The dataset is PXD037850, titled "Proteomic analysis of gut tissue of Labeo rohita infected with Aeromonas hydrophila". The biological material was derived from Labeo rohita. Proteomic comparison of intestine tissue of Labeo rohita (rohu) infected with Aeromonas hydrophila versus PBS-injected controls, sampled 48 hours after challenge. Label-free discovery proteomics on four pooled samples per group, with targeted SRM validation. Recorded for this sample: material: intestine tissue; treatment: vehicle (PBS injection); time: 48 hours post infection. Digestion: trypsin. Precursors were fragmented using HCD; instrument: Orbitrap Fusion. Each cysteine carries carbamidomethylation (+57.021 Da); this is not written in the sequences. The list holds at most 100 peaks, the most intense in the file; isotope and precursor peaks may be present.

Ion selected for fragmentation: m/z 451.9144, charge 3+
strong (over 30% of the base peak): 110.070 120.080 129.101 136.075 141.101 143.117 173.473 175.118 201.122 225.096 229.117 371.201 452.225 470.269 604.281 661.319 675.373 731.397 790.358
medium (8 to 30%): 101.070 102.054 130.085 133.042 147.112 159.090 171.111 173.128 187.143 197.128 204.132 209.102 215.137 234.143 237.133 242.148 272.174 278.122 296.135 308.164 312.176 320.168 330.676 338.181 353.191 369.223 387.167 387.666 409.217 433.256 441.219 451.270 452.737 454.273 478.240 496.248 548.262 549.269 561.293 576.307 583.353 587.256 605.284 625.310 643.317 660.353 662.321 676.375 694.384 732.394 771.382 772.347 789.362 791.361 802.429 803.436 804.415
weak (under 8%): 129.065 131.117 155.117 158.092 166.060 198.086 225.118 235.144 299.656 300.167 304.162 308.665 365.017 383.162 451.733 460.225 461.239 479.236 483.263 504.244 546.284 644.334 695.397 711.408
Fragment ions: 147.112 y1, 234.143 y2, 371.201 y3, 470.269 y4, 583.353 y5, 711.408 y6, 201.122 b2, 338.181 b3, 409.217 b4, 496.248 b5, 643.317 b6, 129.101 y1-H2O, 130.085 y1-NH3, 353.191 y3-H2O, 694.384 y6-NH3, 320.168 b3-H2O, 478.240 b5-H2O, 625.310 b6-H2O, 483.263 b9-H2O^2+, 173.128 a2, 278.122 SHA-H2O internal, 296.135 SHA internal, 383.162 SHAS internal, 101.070 Imm-Q, 110.070 Imm-H, 120.080 Imm-F, 235.144 y2 13C
Proposed sequence: LSHASFQIVHSK
Reliability: confident, 99%
Modifications: none; Formula: C61H96N18O17; Mass error: +0.9 ppm; Cleavages seen: 10 of 11; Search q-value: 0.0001; Neutral mass: 1352.721 Da